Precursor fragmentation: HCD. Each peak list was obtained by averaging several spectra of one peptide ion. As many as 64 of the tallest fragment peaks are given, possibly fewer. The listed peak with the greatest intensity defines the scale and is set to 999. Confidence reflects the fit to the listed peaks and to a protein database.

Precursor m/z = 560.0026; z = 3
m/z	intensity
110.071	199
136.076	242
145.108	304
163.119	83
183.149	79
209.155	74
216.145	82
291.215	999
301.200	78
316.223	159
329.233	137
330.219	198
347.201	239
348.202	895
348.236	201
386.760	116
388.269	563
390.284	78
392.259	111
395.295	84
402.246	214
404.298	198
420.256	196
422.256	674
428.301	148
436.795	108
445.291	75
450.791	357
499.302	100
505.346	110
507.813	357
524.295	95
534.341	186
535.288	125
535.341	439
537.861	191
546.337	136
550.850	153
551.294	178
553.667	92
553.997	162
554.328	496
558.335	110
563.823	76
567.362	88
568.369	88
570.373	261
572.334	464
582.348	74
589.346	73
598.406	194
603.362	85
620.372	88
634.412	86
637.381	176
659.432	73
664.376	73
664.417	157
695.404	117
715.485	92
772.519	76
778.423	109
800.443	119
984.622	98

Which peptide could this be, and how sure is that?
[+144.1021]-IK[+144.1021]ELQNEIMK[+144.1021]
Confidence in the match: near certain, 99%

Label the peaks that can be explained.
291.22 is y1, 422.26 is y2, 554.33 is precursor-17^3, 572.33 is b7^2, 535.34 is y3, 507.81 is b6^2, 450.79 is b5^2, 145.11 is tag ion, 330.22 is b3^2, 554.00 is precursor-18^3, 386.76 is b4^2, 778.42 is y5, 499.30 is b6-17^2, 563.82 is b7-17^2, 772.52 is b4, 659.43 is b3, 664.38 is y4

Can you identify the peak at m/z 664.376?
The signal at m/z 664.376 corresponds to y4, namely the last 4 residues (EIMK), charge 1+.

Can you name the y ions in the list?
y1, y2, y3, y4 and y5.

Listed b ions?
b3, b4, b5, b6 and b7.